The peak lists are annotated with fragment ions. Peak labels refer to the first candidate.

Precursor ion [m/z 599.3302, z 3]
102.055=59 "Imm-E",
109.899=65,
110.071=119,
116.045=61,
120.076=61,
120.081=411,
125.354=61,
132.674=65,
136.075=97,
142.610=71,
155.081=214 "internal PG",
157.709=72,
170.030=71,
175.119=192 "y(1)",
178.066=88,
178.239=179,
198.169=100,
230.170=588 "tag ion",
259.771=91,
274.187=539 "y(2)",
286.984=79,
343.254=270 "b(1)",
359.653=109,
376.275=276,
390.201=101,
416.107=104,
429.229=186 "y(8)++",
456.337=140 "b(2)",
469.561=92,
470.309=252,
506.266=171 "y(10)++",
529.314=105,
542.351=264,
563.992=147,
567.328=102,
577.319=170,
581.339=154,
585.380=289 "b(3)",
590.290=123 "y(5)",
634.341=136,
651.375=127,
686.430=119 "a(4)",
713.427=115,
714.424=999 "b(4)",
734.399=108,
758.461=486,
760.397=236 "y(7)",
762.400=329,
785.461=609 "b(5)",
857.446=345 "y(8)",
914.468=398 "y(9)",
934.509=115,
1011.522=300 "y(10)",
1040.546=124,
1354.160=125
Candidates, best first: {"[TMT6plex]-IIEEAPGPGINSDVR": "99%"}
PTMs: a TMT 6/10/11-plex tag on the N-terminus; Elemental formula: C75[13C]4H131N20[15N]O26; Calculated monoisotopic mass: 1794.9679 Da; Mass error: +0.5 ppm; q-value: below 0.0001; Source protein: Methylcrotonoyl-CoA carboxylase 1 (MCCC1, A0ABI7YYC7); Stretches of unproven order: G9-I10, N11-D13

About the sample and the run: The origin of the sample is Felis catus. Proteolysis was carried out with trypsin. The data come from Orbitrap Fusion Lumos.